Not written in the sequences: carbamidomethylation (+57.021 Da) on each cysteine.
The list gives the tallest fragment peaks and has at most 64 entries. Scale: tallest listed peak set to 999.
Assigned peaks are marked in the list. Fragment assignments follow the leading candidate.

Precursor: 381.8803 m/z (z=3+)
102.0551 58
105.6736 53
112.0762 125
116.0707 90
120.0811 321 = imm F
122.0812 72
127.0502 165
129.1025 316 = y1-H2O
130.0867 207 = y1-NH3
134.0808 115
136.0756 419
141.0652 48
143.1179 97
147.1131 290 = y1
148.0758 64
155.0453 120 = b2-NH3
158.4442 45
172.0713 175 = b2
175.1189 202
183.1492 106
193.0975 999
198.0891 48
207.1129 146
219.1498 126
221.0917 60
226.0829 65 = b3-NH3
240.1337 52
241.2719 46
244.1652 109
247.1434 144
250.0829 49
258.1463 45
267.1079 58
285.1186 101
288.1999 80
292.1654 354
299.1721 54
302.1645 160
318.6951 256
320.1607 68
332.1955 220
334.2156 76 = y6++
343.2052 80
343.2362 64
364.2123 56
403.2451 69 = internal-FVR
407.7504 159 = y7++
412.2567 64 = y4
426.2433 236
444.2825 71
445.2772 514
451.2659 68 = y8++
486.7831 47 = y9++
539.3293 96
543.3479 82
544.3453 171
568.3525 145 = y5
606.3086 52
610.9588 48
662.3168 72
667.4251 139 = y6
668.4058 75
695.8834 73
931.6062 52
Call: GNASFVRPPAK, high
Mods: none
Mass error: -0.5 ppm
Backbone bonds with an ion: 7 of 10
Taxon: Homo sapiens
Observed mass: 1142.619 Da
Order not fixed by the main ion series: G1-N2, P8-A10

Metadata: Sample organism: Homo sapiens. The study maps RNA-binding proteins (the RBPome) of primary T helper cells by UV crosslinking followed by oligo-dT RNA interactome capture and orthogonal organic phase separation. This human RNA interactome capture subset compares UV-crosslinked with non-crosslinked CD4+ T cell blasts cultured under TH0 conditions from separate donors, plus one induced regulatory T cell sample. Conditions of this sample: material: induced regulatory CD4+ T cells; treatment: UV crosslinking; extract: oligo-dT RNA interactome capture eluate, RNase treated. The sample was digested using trypsin. Instrument = Q Exactive HF; fragmentation = HCD.